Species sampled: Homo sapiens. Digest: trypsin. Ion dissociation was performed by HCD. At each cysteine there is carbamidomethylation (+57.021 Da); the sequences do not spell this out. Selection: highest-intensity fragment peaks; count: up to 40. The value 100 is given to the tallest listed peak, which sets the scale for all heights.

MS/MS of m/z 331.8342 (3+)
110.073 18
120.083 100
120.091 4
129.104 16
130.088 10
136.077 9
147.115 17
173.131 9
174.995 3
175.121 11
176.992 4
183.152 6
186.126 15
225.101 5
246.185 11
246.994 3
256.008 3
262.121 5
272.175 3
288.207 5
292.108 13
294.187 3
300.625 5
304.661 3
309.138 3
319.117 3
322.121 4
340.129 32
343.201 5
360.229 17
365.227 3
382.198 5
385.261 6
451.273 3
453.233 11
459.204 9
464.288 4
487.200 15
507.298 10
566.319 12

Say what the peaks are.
[(147.115, "y1 +K"), (246.185, "y2 +V"), (360.229, "y3 +N"), (507.298, "y4 +F"), (225.101, "b2 +HS"), (340.129, "b3 +D"), (487.200, "b4 +F"), (129.104, "y1-H2O"), (130.088, "y1-NH3"), (343.201, "y3-NH3"), (322.121, "b3-H2O"), (459.204, "a4"), (262.121, "internal-FN"), (110.073, "imm H"), (120.083, "imm F")]

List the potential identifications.
HSDFFNVK 99%

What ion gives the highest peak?
The peak at m/z 120.083 belongs to imm F, i.e. the immonium ion of phenylalanine.

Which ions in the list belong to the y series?
y1, y2, y3 and y4.